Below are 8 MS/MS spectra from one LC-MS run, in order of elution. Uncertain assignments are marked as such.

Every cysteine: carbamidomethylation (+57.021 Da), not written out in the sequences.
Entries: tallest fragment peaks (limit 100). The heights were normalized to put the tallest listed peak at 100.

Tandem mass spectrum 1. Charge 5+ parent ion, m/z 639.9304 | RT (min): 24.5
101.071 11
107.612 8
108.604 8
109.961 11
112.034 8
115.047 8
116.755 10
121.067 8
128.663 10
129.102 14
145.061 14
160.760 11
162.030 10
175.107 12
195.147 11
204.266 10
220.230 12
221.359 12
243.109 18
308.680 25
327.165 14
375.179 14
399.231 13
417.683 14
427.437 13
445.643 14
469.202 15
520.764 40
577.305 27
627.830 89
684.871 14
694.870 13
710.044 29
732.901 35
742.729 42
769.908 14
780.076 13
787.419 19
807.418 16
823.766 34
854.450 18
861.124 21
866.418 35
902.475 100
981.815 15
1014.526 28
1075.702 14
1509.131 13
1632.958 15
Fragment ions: 308.680 -> y_5++; 520.764 -> y_9++; 577.305 -> y_10++ +I; 627.830 -> y_11++ +T; 732.901 -> y_13++ +PL; 902.475 -> y_16++ +PNQ; 1014.526 -> y_18++ +SH; 742.729 -> y_20+++ +VV; 861.124 -> y_23+++ +INQ; 145.061 -> b_2 +GS; 866.418 -> b_17++; 469.202 -> b_6-H2O; 243.109 -> int(NQ); 327.165 -> int(PTQ); 101.071 -> imm Q
Likeliest peptide: GSSGPTQINQVVSHPNQPLTITAHDDRGIR
Assignment confidence: 90%
Formula: C134H219N45O46
Monoisotopic mass: 3194.6181 Da
Backbone bonds with an ion: 10 of 29
Measured neutral mass: 3194.616 Da
Order taken from the database: G1-S2, S3-Q7, I8-Q10, S13-H14, P15-Q17, P18-L19, T22-D25, D26-R30

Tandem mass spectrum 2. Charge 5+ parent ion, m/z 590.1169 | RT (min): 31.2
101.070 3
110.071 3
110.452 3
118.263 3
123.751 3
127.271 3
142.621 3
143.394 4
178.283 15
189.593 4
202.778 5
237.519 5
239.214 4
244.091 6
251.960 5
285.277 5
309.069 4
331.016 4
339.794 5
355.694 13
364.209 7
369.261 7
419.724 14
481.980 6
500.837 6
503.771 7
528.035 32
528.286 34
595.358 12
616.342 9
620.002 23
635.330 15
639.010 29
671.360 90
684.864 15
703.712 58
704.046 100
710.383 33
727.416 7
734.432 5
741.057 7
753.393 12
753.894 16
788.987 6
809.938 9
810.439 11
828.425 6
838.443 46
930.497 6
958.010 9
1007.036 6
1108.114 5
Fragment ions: 616.342 -> y_6; 828.425 -> y_8 +PD; 635.330 -> y_12++; 684.864 -> y_13++ +V; 753.393 -> y_14++ +H; 809.938 -> y_15++ +L; 620.002 -> y_18+++ +PAA; 958.010 -> y_19++ +G; 639.010 -> y_19+++; 671.360 -> y_20+++ +P; 703.712 -> y_21+++ +P; 369.261 -> b_3 +VRL; 595.358 -> b_5 +PE; 710.383 -> b_6 +D; 355.694 -> b_6++; 838.443 -> b_7 +Q; 419.724 -> b_7++; 244.091 -> int(DQ); 101.070 -> imm Q; 110.071 -> imm H; 704.046 -> y_21+++ isotope; 753.894 -> y_14++ isotope; 810.439 -> y_15++ isotope
Likeliest peptide: VRLPEDQPPGPAALHVVARDPDLGEAAR
Assignment confidence: 90%
Formula: C128H208N40O40
Monoisotopic mass: 2945.5472 Da
Backbone bonds with an ion: 13 of 27
Measured neutral mass: 2945.548 Da
Order taken from the database: V1-L3, P4-E5, P11-A13, V17-D20, P21-D22, L23-R28

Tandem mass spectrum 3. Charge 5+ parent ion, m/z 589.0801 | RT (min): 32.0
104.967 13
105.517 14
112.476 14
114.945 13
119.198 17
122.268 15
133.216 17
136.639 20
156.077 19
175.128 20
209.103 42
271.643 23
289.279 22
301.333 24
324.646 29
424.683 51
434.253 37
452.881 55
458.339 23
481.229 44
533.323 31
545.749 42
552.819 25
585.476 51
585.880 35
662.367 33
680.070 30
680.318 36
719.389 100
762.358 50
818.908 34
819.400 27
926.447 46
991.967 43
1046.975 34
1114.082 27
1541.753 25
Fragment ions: 434.253 -> y_3 +MRK; 533.323 -> y_4 +V; 662.367 -> y_5 +E; 719.389 -> y_6 +G; 762.358 -> y_12++; 818.908 -> y_13++ +I; 926.447 -> y_15++ +SQ; 209.103 -> b_2 +AH; 324.646 -> b_6++; 424.683 -> b_8++ +AE; 481.229 -> b_9++ +I; 545.749 -> b_10++ +E; 585.476 -> precursor-H2O^5
Likeliest peptide: AHQSHSAEIESQIDRICEMGEVMRK
Assignment confidence: 90%
Formula: C119H197N39O42S3
Monoisotopic mass: 2940.3640 Da
Backbone bonds with an ion: 11 of 24
Measured neutral mass: 2940.364 Da
Order taken from the database: A1-H2, Q3-S6, A7-E8, S11-Q12, D14-M19, M23-K25

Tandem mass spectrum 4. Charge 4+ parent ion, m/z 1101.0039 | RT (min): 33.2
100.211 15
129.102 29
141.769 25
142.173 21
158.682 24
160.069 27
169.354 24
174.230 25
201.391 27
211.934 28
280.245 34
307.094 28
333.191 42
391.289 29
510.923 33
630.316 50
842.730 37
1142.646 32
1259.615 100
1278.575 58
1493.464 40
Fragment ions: 333.191 -> y_2 +WK; 1259.615 -> y_10; 630.316 -> y_10++; 1278.575 -> b_23++; 129.102 -> y_1-H2O
Likeliest peptide: LKYGTELNQGDM[Oxidation]KPPSYDSDEGNETEVQPQQNSQLMWK
Assignment confidence: 60%
Also possible: another sequence or form, probability 40%
Measured neutral mass: 4399.986 Da

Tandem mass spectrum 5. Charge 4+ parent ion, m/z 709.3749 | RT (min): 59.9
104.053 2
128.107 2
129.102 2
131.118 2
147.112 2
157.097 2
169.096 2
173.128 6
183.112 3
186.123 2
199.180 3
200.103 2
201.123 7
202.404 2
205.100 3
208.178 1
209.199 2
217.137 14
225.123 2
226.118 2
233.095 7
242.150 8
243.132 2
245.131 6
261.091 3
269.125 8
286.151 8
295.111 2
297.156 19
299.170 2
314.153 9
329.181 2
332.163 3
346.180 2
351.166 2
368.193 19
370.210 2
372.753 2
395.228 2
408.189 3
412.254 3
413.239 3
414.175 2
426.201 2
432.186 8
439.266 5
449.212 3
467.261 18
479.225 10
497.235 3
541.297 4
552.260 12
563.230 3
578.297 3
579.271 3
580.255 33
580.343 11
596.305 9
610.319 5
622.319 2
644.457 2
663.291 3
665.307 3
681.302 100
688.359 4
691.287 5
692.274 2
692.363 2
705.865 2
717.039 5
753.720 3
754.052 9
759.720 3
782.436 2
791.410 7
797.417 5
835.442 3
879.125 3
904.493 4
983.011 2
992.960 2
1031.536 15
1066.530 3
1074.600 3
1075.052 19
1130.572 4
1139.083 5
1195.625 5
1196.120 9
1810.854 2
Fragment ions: 147.112 -> y_1 +K; 791.410 -> y_6; 904.493 -> y_7 +I; 1074.600 -> y_9 +GL; 983.011 -> y_16++; 1031.536 -> y_17++ +P; 1075.052 -> y_18++ +S; 717.039 -> y_18+++; 1139.083 -> y_19++ +Q; 759.720 -> y_19+++; 1195.625 -> y_20++ +L; 797.417 -> y_20+++; 201.123 -> b_2 +VT; 332.163 -> b_3 +M; 129.102 -> y_1-H2O; 1066.530 -> y_18-NH3++; 1130.572 -> y_19-NH3++; 183.112 -> b_2-H2O; 314.153 -> b_3-H2O; 173.128 -> a_2; 329.181 -> int(LQS); 346.180 -> int(TMI); 412.254 -> int(GLIQ); 413.239 -> int(LEGL); 104.053 -> imm M; 1196.120 -> y_20++ isotope
Likeliest peptide: VTMILQSPSFREELEGLIQEQMKK
Assignment confidence: 90%
Formula: C124H208N32O39S2
Monoisotopic mass: 2833.4718 Da
Backbone bonds with an ion: 11 of 23
Measured neutral mass: 2833.470 Da
Order taken from the database: V1-T2, S9-E15, G16-L17, Q19-K23

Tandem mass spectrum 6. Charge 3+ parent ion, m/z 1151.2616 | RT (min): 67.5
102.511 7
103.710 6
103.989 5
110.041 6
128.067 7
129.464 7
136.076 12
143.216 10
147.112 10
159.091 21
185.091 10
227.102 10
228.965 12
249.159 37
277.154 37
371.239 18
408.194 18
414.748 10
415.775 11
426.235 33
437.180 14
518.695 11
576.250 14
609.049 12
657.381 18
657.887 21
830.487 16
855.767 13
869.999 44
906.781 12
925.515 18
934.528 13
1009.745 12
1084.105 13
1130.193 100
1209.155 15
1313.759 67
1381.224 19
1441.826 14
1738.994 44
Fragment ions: 371.239 -> y_3 +PVR; 830.487 -> y_7; 1313.759 -> y_12; 657.381 -> y_12++; 1441.826 -> y_13 +Q; 1738.994 -> y_16 +PSL; 869.999 -> y_16++; 277.154 -> b_2 +IY; 408.194 -> b_3 +M; 925.515 -> y_17-NH3++; 576.250 -> b_5-NH3; 249.159 -> a_2; 185.091 -> int(PS); 426.235 -> int(LQPS); 437.180 -> int(SYW); 136.076 -> imm Y; 159.091 -> imm W; 657.887 -> y_12++ isotope
Likeliest peptide: IYMANVENTSYWLQPSLQPSSVISIMKPVR
Assignment confidence: 60%
Also possible: another sequence or form, probability 40%
Measured neutral mass: 3450.763 Da

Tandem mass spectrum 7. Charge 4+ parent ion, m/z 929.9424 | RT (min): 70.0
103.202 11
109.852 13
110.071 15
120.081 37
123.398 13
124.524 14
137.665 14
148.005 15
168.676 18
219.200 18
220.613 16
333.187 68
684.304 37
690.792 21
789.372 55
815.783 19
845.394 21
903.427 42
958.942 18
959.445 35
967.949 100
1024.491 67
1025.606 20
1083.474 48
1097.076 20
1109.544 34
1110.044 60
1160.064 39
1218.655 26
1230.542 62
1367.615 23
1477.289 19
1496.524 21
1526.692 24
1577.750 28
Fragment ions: 333.187 -> y_3 +GTR; 1083.474 -> y_10; 1230.542 -> y_11 +F; 684.304 -> y_12++ +H; 1577.750 -> y_14 +PL; 789.372 -> y_14++; 903.427 -> y_16++ +VE; 967.949 -> y_17++ +E; 1024.491 -> y_18++ +L; 1109.544 -> y_20++ +GL; 1160.064 -> y_21++ +T; 958.942 -> y_17-H2O++; 959.445 -> y_17-NH3++; 110.071 -> imm H; 120.081 -> imm F; 1110.044 -> y_20++ isotope
Likeliest peptide: VSSCTAAEGSFTSLTGLLEVEPLHFTCVSTSDGTR
Assignment confidence: 90%
Formula: C157H250N42O58S2
Monoisotopic mass: 3715.7346 Da
Backbone bonds with an ion: 10 of 34
Measured neutral mass: 3715.740 Da
Order taken from the database: V1-L14, G16-L17, V20-E21, P22-L23, T26-D32, G33-R35

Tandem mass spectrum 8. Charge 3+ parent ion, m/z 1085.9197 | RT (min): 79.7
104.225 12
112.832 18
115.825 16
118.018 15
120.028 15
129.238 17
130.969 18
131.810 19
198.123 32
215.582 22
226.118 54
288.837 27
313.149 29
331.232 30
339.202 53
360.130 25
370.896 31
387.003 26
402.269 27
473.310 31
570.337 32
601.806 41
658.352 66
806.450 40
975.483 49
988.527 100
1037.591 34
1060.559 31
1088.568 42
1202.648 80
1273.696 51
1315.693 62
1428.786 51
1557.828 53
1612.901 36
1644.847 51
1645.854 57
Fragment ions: 331.232 -> y_3 +LAK; 402.269 -> y_4 +A; 473.310 -> y_5 +A; 988.527 -> y_10; 1202.648 -> y_12 +TL; 1273.696 -> y_13 +A; 806.450 -> y_16++ +PQL; 570.337 -> b_5; 975.483 -> b_10; 1088.568 -> b_11 +I; 601.806 -> b_12++ +N; 1315.693 -> b_13 +L; 658.352 -> b_13++; 1428.786 -> b_14 +L; 1557.828 -> b_15 +E; 1644.847 -> b_16 +S; 198.123 -> int(PQ-CO); 226.118 -> int(PQ); 313.149 -> int(SPQ); 339.202 -> int(PQL); 1645.854 -> b_16 isotope
Likeliest peptide: RLSNVSSSGSINLLESPQLATLAEDVTAALAK
Assignment confidence: 90%
Formula: C139H239N39O50
Monoisotopic mass: 3254.7358 Da
Backbone bonds with an ion: 14 of 31
Measured neutral mass: 3254.737 Da
Order taken from the database: R1-V5, S6-S10, P17-L19, T21-L22, A23-T27, L30-K32

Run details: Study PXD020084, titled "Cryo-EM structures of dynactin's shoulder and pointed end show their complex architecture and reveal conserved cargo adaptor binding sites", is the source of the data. The sample was sourced from Homo sapiens. Structural study of the dynactin complex combining cryo-EM with crosslinking mass spectrometry to build models of the shoulder and pointed end. Purified dynactin was crosslinked with BS3, digested, and crosslinked peptides were enriched by strong cation exchange and size exclusion chromatography fractionation before LC-MS/MS; crosslinks support subunit assignment. Sample conditions: run type: fraction series; material: purified dynactin complex from brain; treatment: BS3 crosslinking; dose: 1.5 mM BS3; time: 2 hours crosslinking at 4 °C; extract: peptide size exclusion crosslink enrichment; fraction: SEC fraction 9. Proteins were digested with trypsin. Which instrument? Orbitrap Fusion Lumos.